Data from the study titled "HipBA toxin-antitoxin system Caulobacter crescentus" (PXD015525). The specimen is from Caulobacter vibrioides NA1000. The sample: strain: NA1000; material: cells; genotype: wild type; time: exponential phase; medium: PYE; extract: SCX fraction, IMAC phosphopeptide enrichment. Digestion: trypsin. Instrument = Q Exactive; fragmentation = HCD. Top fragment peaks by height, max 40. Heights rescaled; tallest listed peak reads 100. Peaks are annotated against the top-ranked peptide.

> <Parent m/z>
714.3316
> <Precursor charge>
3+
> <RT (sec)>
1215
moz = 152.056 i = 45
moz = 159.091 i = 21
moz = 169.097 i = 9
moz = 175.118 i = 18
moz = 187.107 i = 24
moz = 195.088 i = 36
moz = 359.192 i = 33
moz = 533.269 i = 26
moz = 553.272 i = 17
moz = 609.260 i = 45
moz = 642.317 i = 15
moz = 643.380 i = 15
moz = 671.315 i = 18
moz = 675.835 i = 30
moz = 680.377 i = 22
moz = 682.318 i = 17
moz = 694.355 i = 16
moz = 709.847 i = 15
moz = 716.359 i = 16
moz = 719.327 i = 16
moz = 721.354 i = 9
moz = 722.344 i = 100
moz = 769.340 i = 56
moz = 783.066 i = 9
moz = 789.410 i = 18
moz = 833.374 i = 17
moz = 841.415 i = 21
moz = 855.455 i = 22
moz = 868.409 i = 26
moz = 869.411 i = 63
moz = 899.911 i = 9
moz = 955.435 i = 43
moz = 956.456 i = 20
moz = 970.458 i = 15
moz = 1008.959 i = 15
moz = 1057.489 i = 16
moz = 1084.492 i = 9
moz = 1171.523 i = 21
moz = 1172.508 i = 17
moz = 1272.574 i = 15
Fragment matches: int. SV-H2O = 169.097 | int. SV = 187.107 | int. GH = 195.088 | y3 = 359.192 | y5 = 553.272 | b5 = 609.260 | y6 = 682.318 | b6 = 722.344 | y7 = 769.340 | a7 = 841.415 | y8 = 868.409 | b7 = 869.411 | y9 = 955.435 | b8 = 970.458 | b9 = 1057.489 | y10 = 1084.492 | y11 = 1171.523 | y12 = 1272.574
Top candidate: [+27.9949]-SRSSYIFTSESVSEGHPDK
Reliability: good, 85%
Modifications: formylation on the N-terminus | Molecular formula: C91H137N25O35 | Theoretical neutral mass: 2139.9709 Da | Error: +1.0 ppm | Backbone bonds with an ion: 11 of 18 | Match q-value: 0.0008 | Source protein: Methionine adenosyltransferase (metK, A0A0H3C5U2) | Protein positions: 2-20 | Organism: Caulobacter vibrioides | Residues the ladder does not order: S1-Y5, G15-H16, P17-K19